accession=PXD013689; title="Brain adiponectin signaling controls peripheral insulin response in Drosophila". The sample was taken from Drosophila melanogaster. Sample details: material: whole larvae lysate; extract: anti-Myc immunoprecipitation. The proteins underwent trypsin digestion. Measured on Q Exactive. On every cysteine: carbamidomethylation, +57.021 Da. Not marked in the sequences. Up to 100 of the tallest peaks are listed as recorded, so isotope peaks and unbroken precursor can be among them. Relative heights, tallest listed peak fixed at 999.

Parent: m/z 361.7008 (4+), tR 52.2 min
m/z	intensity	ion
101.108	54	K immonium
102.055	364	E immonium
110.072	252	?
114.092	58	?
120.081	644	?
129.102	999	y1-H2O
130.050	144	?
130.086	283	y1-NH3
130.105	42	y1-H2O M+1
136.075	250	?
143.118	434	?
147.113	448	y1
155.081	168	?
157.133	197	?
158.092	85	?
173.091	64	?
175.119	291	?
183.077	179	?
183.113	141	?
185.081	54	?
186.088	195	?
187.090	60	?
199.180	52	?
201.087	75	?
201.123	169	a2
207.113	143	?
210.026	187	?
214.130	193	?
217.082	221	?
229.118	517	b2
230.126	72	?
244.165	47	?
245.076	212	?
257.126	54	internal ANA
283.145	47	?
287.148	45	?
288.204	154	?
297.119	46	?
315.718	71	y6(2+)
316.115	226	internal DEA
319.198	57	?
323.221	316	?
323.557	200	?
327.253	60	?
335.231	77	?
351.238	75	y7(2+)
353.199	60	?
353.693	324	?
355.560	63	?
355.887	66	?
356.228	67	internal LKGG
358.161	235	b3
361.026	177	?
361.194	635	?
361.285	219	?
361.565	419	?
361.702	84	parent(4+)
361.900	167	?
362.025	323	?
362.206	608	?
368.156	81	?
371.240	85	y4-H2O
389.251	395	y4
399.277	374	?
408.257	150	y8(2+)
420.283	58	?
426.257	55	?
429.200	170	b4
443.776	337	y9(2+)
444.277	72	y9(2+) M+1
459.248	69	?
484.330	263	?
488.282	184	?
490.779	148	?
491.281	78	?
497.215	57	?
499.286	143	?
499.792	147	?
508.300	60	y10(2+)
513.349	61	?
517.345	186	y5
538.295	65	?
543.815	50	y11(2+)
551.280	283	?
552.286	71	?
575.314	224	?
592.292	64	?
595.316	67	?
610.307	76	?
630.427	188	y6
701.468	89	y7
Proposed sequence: LDEAEANALKGGKK (secure)
Modifications: none | Chemical formula: C61H106N18O22 | Error: +0.8 ppm | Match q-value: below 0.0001 | Measured neutral mass: 1442.774 Da